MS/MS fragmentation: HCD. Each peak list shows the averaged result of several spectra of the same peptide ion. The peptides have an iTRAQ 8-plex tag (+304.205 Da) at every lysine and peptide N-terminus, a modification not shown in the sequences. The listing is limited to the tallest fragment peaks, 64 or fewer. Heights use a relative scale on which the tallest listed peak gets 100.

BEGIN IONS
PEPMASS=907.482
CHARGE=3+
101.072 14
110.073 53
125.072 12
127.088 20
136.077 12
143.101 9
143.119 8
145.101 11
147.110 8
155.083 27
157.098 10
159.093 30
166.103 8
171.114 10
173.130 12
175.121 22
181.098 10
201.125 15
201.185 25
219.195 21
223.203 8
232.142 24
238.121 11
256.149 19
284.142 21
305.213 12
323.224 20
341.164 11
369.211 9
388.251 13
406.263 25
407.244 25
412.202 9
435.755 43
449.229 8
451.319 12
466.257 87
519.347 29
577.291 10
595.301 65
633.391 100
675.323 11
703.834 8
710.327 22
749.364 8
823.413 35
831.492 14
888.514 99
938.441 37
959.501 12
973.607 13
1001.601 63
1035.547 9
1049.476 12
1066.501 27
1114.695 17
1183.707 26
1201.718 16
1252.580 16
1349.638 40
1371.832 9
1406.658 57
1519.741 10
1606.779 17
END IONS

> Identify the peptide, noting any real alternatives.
{"TINPTGIISIGPWQDLDEPHGR": "almost certain, 99%"}

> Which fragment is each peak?
633.39 -> b3, 888.51 -> b6, 466.26 -> y4, 595.30 -> y5, 1001.60 -> b7, 1406.66 -> y12, 110.07 -> imm(H), 1349.64 -> y11, 938.44 -> y8, 823.41 -> y7, 159.09 -> imm(W), 519.35 -> b2, 155.08 -> internal GP, 1066.50 -> y9, 1183.71 -> b9-H2O, 406.26 -> b1, 232.14 -> y2, 175.12 -> y1, 710.33 -> y6, 284.14 -> internal PW, 127.09 -> internal GP-CO, 256.15 -> internal PW-CO, 1606.78 -> y14, 1114.70 -> b8, 1252.58 -> y10, 1201.72 -> b9, 201.13 -> internal IS, 831.49 -> b5, 101.07 -> imm(Q), 973.61 -> a7, 1049.48 -> y9-NH3, 173.13 -> internal IS-CO, 305.21 -> tag ion, 675.32 -> y11++, 341.16 -> internal GPW, 577.29 -> y5-H2O, 171.11 -> internal GI, 1519.74 -> y13, 369.21 -> internal PTGI, 412.20 -> internal PWQ, 1371.83 -> b11, 143.12 -> internal GI-CO, 703.83 -> y12++, 449.23 -> y4-NH3

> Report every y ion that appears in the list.
y1, y2, y4, y5, y6, y7, y8, y9, y10, y11, y12, y13 and y14.

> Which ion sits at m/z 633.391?
The ion b3 accounts for m/z 633.391: the first 3 residues (TIN), charge 1+.

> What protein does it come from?
Glutathionyl-hydroquinone reductase YqjG (yqjG, P42620), residues 302 to 323.

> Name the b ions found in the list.
b1, b2, b3, b5, b6, b7, b8, b9 and b11.